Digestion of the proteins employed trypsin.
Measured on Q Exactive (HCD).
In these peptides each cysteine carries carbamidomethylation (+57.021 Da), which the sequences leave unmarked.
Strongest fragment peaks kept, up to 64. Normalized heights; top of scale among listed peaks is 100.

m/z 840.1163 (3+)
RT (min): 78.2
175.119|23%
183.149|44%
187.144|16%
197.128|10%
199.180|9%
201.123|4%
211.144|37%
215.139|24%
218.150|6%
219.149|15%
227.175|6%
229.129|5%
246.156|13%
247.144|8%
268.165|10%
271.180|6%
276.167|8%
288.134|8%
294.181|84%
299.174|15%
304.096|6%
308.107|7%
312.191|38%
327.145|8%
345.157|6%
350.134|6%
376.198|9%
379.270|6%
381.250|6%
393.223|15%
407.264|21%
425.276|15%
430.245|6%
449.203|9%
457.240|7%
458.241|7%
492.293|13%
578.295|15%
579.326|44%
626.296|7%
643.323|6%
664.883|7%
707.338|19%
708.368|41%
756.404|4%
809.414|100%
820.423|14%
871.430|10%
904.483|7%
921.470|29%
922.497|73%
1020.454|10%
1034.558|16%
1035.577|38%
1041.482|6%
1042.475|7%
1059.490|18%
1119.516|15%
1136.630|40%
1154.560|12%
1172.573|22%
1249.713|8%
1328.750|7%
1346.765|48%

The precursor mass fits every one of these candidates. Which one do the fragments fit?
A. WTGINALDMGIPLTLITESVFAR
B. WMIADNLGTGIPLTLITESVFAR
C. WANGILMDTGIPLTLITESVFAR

Candidate A. Ion matches (b and y): 20 for A, 14 for B and 14 for C.

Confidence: 0.99
Identified fragments: 175.119 (y1), 246.156 (y2), 393.223 (y3), 492.293 (y4), 579.326 (y5), 708.368 (y6), 809.414 (y7), 922.497 (y8), 1035.577 (y9), 1136.630 (y10), 1249.713 (y11), 1346.765 (y12), 288.134 (b2), 345.157 (b3), 458.241 (b4), 643.323 (b6), 756.404 (b7), 871.430 (b8), 1059.490 (b10), 1172.573 (b11), 229.129 (y2-NH3), 376.198 (y3-NH3), 904.483 (y8-H2O), 1328.750 (y12-H2O), 664.883 (y12-H2O²⁺), 327.145 (b3-H2O), 626.296 (b6-NH3), 1041.482 (b10-H2O), 1042.475 (b10-NH3), 1154.560 (b11-H2O), 430.245 (a4), 183.149 (int. IP-CO), 187.144 (int. LT-CO), 197.128 (int. LT-H2O), 199.180 (int. LI-CO), 211.144 (int. IP), 215.139 (int. LT), 219.149 (int. VF-CO), 227.175 (int. LI), 247.144 (int. VF), 268.165 (int. GIP), 294.181 (int. PLT-H2O), 304.096 (int. DMG), 312.191 (int. PLT), 381.250 (int. GIPL), 425.276 (int. IPLT)